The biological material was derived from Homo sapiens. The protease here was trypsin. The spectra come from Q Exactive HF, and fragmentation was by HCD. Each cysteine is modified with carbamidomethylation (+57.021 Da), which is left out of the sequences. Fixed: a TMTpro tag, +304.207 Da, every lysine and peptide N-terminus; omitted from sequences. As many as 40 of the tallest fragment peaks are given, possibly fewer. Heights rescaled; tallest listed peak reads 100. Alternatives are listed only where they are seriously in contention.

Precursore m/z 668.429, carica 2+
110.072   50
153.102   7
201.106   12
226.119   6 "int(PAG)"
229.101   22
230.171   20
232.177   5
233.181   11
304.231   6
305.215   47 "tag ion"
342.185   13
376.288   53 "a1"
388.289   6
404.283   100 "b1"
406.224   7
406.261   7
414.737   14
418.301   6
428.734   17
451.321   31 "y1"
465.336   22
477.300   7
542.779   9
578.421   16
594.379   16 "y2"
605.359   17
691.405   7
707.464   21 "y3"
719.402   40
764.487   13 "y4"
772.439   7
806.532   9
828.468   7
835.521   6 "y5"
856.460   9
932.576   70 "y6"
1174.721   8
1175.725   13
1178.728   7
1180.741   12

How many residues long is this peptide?
Residue count: 7.

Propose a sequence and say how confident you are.
VPAGLE[+14.0157]K
Reliability: 90%
Other contenders: none found

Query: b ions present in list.
b1.

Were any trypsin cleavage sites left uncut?
Missed sites: 0.

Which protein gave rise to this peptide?
D-dopachrome decarboxylase (DDT, P30046), residues 15 to 21 (shared; other genes: 1).

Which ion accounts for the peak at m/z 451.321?
m/z 451.321 corresponds to y1, i.e. the last residue (K), charge 1+.